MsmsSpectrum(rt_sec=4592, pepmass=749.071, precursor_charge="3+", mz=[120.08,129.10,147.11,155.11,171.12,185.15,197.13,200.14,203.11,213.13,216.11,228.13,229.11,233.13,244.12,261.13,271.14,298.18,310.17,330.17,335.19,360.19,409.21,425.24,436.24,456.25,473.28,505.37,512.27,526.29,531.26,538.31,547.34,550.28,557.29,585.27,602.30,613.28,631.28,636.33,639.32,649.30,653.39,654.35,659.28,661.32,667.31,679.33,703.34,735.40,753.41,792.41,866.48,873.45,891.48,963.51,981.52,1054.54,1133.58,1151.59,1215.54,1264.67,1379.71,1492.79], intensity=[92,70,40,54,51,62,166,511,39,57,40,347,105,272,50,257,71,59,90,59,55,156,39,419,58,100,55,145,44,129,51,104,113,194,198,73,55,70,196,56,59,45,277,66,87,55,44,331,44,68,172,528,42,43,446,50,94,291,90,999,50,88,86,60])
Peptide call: NLVETPVIDLPYVIENTTSK (99%)
Monoisotopic mass: 2244.1889 Da
Bond coverage: 16 of 19
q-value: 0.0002
Order not fixed by the main ion series: N1-L2, V3-E4, T18-S19
Peaks accounted for: y1-H2O at 129.10 | y1 at 147.11 | internal PV at 197.13 | a2 at 200.14 | b2 at 228.13 | internal PY-CO at 233.13 | internal PY at 261.13 | internal TPV at 298.18 | internal VET at 330.17 | y3 at 335.19 | internal PYV at 360.19 | internal PVID at 425.24 | y4 at 436.24 | b4 at 456.25 | y5 at 550.28 | b5 at 557.29 | b6-H2O at 636.33 | b6 at 654.35 | y6-H2O at 661.32 | y6 at 679.33 | b7-H2O at 735.40 | b7 at 753.41 | y7 at 792.41 | y8 at 891.48 | b9-H2O at 963.51 | b9 at 981.52 | y9 at 1054.54 | y10-H2O at 1133.58 | y10 at 1151.59 | y11 at 1264.67 | y12 at 1379.71 | y13 at 1492.79

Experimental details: Enzyme used for proteolysis: trypsin.